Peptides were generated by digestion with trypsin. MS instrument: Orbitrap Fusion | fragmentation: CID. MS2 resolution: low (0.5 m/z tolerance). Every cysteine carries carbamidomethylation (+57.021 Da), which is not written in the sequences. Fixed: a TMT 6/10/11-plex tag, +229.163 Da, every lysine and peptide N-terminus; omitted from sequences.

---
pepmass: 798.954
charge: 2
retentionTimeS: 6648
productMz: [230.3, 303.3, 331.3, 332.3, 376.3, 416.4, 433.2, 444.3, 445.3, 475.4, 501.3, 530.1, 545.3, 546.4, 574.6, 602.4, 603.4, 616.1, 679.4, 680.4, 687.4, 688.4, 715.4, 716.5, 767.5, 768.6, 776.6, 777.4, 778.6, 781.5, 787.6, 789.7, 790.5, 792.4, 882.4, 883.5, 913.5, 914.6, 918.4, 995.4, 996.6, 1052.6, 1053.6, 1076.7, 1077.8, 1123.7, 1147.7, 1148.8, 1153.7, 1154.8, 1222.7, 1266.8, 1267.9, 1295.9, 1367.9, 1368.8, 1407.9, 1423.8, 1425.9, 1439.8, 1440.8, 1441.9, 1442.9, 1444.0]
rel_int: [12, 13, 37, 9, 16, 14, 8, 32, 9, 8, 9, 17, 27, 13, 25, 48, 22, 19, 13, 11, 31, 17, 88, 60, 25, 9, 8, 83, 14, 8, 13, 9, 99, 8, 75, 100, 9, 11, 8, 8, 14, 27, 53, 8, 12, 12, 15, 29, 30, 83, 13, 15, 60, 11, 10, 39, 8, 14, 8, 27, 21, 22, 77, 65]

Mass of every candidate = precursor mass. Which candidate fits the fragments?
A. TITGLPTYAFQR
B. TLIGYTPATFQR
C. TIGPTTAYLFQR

A, sequence TITGLPTYAFQR.

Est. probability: 0.99
Identified fragments:
  303.3 a1 or y2
  331.3 b1
  416.4 a2
  433.2 y3-NH3
  444.3 b2
  445.3 b2 isotope
  545.3 b3
  602.4 b4
  603.4 b4 isotope
  715.4 b5
  882.4 y7
  913.5 b7
  995.4 y8
  1052.6 y9
  1076.7 b8
  1147.7 b9
  1153.7 y10